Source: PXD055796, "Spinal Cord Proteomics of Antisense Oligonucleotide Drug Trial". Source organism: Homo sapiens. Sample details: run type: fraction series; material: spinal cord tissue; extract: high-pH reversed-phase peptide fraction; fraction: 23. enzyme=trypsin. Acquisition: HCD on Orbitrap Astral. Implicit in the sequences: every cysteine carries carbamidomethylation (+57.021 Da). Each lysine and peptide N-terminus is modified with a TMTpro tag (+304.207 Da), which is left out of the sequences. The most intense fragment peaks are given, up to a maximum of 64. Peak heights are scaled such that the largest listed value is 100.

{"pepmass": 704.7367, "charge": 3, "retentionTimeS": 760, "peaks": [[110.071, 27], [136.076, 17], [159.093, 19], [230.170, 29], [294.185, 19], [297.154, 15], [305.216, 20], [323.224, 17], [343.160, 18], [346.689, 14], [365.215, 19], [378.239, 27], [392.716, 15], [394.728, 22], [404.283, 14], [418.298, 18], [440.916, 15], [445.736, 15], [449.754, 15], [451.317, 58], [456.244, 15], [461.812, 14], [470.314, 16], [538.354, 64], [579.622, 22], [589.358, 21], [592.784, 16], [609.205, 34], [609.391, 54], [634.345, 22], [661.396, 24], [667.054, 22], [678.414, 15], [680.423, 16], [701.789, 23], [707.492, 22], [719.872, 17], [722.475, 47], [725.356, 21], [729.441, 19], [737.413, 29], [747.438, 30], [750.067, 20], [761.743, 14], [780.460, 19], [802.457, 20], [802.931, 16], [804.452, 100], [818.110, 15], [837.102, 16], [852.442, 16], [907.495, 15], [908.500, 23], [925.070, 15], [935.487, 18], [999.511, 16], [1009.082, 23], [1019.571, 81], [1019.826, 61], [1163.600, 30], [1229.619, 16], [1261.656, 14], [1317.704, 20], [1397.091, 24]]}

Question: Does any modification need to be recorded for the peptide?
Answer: No reportable modification.

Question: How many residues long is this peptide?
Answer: The peptide has 15 residues.

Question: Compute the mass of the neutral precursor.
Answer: It is 2111.188 Da, since (m/z − 1.00728) × 3 gives that value.

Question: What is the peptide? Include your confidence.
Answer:
#1 IGNTGGMLDNILASK	99%

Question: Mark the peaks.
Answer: tag ion (305.216) | int(LDN) (343.160) | b1+ (418.298) | y1+ (451.317) | int(LDNI) (456.244) | y2+ (538.354) | b3+ (589.358) | y3+ (609.391) | y4+ (722.475) | b5+ (747.438) | b6+ (804.452) | a7+ (907.495) | b7+ (935.487) | b9+ (1163.600)

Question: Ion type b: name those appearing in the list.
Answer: b1, b3, b5, b6, b7 and b9.